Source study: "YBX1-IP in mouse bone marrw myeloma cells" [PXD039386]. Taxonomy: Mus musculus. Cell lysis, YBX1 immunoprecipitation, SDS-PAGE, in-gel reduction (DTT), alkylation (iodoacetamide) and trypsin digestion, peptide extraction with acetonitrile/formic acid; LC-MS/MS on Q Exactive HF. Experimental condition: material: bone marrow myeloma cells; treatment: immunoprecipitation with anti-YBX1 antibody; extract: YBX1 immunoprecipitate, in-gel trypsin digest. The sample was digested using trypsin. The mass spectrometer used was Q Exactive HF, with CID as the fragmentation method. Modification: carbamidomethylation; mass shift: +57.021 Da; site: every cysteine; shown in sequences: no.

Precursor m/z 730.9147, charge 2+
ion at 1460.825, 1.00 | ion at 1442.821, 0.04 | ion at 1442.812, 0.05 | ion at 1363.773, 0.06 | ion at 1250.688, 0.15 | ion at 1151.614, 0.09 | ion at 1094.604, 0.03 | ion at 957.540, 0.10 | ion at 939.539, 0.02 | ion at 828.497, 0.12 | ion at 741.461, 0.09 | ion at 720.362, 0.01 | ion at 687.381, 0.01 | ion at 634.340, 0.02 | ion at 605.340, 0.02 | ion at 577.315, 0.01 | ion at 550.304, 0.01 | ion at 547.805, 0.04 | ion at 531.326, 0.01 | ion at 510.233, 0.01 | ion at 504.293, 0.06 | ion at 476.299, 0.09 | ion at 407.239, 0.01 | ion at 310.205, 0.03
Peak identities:
ion	m/z
y5	531.326
y7 +PI	741.461
y8 +S	828.497
y9 +E	957.540
y10 +H	1094.604
y10 2+	547.805
y11 +G	1151.614
y12 +V	1250.688
y13 +L	1363.773
b5	504.293
b7 +ES	720.362
y9-H2O	939.539
a5	476.299
parent	1460.825
int. LVGH	407.239
Ranked matches:
* PLVGHESPITLAAR, 99%
Formula: C65H109N19O19; Mass error: +0.1 ppm; Matched intensity: 90%; Cleavages seen: 8 of 13; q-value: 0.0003; Protein match: 182 kDa tankyrase-1-binding protein (Tnks1bp1, P58871); Protein positions: 596-609; Species: Mus musculus; Order taken from the database: P8-I9, T10-R14